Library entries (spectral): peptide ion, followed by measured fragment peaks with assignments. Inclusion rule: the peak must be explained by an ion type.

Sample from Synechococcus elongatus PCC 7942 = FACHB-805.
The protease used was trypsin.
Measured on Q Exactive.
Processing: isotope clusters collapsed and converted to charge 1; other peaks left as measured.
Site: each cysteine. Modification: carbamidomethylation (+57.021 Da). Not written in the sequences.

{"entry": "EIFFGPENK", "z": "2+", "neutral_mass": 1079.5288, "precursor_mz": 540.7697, "peaks": [[120.081,100,"Imm-F"],[127.086,4,"internal GP-CO"],[129.102,7,"y1-H2O"],[130.087,2,"y1-NH3"],[147.113,3,"y1"],[155.081,4,"internal GP"],[215.139,52,"a2"],[225.124,3,"b2-H2O"],[227.102,2,"internal PE"],[243.134,14,"b2"],[244.130,6,"y4²⁺"],[261.156,12,"y2"],[341.148,2,"internal PEN"],[372.192,6,"b3-H2O"],[487.254,5,"y4"],[544.275,30,"y5"],[691.341,12,"b6"],[838.409,12,"y7"]]}
Confidence: firm, 99%